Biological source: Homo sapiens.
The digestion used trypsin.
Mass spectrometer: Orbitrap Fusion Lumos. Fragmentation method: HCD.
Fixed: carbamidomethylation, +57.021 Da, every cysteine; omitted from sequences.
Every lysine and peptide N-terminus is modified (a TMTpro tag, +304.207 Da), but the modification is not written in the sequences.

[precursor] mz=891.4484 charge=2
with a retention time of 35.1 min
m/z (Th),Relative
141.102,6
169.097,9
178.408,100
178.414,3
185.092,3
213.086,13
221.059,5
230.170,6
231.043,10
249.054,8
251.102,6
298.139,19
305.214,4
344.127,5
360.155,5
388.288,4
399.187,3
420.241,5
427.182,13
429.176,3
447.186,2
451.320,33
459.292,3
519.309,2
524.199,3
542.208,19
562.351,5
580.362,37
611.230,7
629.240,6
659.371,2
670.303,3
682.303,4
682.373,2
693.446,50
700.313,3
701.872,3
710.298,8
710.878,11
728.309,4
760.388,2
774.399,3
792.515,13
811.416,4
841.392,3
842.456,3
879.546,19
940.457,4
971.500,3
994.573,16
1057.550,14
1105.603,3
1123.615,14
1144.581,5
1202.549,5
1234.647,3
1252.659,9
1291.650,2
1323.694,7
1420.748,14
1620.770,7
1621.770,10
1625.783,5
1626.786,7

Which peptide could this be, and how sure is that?
- DVYEEFDEK (prob. 90%)

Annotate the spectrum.
whole tag at 305.21, b1 at 420.24, y1 at 451.32, b2 at 519.31, y2-H2O at 562.35, y2 at 580.36, b3 at 682.37, b4 at 811.42, y4 at 842.46, b5 at 940.46, y5 at 971.50, b7 at 1202.55